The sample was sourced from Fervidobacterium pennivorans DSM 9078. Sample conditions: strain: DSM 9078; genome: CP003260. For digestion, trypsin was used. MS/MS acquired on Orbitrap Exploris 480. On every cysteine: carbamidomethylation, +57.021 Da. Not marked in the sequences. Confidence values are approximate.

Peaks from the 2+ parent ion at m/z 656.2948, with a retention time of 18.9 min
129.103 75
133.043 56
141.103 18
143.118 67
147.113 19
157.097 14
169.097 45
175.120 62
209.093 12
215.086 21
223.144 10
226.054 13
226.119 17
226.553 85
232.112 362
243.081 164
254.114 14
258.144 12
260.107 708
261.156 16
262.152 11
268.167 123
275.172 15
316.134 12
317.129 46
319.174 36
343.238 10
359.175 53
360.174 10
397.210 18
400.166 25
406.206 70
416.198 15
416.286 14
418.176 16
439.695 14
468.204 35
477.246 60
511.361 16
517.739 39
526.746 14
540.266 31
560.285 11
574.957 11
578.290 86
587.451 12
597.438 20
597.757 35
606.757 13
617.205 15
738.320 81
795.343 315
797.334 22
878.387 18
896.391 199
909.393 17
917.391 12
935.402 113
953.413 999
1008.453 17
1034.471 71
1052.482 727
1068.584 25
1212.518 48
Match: VCVGTGCTASGSR
Probability correct: 99%
Other possibilities: -
Molecular formula: C49H86N18O20S2
Backbone bonds with an ion: 12 of 12
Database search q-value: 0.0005
Protein: NADH:ubiquinone oxidoreductase, NADH-binding (51 kD) subunit (Ferpe_0861, H9UBT2)
Protein positions: 39-51
Specificity: one end was not made by the enzyme
Residues the ladder does not order: none
Marked peaks: y(1) 175.120; y(2) 262.152; y(3) 319.174; y(4) 406.206; y(5) 477.246; y(6) 578.290; y(7) 738.320; y(8) 795.343; y(9) 896.391; y(10) 953.413; y(11) 1052.482; y(11)++ 526.746; y(12) 1212.518; y(12)++ 606.757; b(2) 260.107; b(3) 359.175; b(4) 416.198; y(6)-H2O 560.285; y(9)-H2O 878.387; y(9)-H2O++ 439.695; y(10)-H2O 935.402; y(10)-H2O++ 468.204; y(11)-H2O 1034.471; y(11)-H2O++ 517.739; y(12)-H2O++ 597.757; a(2) 232.112; internal VG-CO 129.103; internal VG 157.097; internal VGT 258.144; internal CVG 317.129; internal CVGT 418.176; imm. C(cam) 133.043